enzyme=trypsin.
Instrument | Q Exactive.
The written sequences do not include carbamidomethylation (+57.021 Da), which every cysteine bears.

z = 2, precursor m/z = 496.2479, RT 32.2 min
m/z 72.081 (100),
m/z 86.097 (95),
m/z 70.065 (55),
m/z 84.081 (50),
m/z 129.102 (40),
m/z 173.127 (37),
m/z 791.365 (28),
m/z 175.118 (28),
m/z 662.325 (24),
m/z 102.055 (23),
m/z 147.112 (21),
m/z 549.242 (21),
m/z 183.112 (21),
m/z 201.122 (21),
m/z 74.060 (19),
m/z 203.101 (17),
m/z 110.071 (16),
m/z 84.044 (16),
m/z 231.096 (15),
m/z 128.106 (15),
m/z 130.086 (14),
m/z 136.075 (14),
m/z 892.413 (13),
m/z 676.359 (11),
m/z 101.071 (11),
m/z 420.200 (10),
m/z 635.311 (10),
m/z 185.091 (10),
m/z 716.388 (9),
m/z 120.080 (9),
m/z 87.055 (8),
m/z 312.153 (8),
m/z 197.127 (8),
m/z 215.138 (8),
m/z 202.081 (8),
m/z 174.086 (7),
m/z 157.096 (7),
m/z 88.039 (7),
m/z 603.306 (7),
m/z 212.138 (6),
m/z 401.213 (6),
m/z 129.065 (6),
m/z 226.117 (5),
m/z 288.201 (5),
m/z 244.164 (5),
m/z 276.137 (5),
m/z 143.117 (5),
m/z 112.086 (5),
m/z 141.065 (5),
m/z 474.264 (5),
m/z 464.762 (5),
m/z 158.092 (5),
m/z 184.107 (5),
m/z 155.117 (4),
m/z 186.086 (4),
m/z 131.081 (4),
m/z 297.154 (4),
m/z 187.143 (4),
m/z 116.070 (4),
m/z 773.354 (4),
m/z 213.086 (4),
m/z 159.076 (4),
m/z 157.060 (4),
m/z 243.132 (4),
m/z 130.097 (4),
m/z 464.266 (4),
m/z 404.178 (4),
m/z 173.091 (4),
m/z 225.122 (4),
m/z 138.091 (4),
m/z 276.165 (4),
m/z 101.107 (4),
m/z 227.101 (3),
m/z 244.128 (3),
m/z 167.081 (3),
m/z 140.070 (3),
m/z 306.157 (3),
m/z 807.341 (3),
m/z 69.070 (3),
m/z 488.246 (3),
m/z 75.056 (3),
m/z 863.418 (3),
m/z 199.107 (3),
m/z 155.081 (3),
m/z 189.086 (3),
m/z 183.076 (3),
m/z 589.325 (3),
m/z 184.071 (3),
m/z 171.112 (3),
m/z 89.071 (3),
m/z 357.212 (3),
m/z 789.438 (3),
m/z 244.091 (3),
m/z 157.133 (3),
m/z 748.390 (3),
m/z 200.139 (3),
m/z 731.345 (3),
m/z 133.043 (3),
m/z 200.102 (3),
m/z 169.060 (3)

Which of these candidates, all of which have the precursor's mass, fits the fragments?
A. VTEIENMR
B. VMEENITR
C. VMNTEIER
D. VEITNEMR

Answer: A

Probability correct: 99%
Explained peaks:
- V immonium, 72.081
- T immonium, 74.060
- E-H2O immonium, 84.044
- L/I immonium, 86.097
- N immonium, 87.055
- E immonium, 102.055
- R-NH3 immonium, 112.086
- y1-NH3, 158.092
- a2, 173.127
- y1, 175.118
- b2-H2O, 183.112
- b2, 201.122
- y2, 306.157
- b3-H2O, 312.153
- y3, 420.200
- y4, 549.242
- y5, 662.325
- y6-H2O, 773.354
- y6, 791.365
- y7, 892.413